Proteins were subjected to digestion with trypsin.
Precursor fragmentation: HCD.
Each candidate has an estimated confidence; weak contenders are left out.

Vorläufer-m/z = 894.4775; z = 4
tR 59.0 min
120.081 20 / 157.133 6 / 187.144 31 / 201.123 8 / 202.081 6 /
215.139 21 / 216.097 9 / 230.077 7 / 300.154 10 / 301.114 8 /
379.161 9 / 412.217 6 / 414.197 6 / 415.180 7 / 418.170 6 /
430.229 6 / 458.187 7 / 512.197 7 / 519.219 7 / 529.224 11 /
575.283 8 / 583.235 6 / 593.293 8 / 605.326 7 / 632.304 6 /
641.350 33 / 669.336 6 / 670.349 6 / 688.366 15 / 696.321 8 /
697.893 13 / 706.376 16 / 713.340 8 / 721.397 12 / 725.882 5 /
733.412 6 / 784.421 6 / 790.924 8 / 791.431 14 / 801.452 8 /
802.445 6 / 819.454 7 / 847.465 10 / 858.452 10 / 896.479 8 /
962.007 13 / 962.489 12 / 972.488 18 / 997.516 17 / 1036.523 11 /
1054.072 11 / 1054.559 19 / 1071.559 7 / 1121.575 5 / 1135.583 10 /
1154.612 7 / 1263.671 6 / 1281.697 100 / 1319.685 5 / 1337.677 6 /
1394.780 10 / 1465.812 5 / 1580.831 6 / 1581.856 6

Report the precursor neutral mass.
Neutral mass: 3573.881 Da; formula: (m/z − 1.00728) × 4.

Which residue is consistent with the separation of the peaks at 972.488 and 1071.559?
Spacing 99.071 -> valine (V), residue mass 99.068.

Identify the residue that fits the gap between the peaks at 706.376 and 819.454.
The separation is 113.078, consistent with leucine or isoleucine (L/I) at residue mass 113.084.

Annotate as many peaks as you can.
721.397 y7 | 858.452 y8 +H | 972.488 y9 +N | 1071.559 y10 +V | 1281.697 y12 +PL | 641.350 y12++ | 1394.780 y13 +L | 697.893 y13++ | 1465.812 y14 +A | 733.412 y14++ | 1580.831 y15 +D | 790.924 y15++ | 847.465 y16++ +L | 962.007 y18++ +ND | 997.516 y19++ +A | 1054.072 y20++ +L | 215.139 b2 +TL | 430.229 b4 +SQ | 593.293 b5 +Y | 706.376 b6 +L | 819.454 b7 +L | 1121.575 b10 +TSN | 1581.856 b14 | 1263.671 y12-H2O | 896.479 y17-NH3++ | 1319.685 y25-NH3++ | 412.217 b4-H2O | 575.283 b5-H2O | 688.366 b6-H2O | 801.452 b7-H2O | 802.445 b7-NH3 | 1337.677 b12-H2O | 187.144 a2 | 201.123 int(LS) | 202.081 int(SN) | 216.097 int(SQ) | 230.077 int(ND) | 300.154 int(LDA) | 301.114 int(AND) | 379.161 int(SQY) | 414.197 int(LAND) | 415.180 int(DLDA) | 458.187 int(NDLD) | 120.081 immonium F | 791.431 y15++ isotope

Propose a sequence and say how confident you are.
TLSQYLLTSNFSILANDLDALPLVNHSSGMLVK (confident)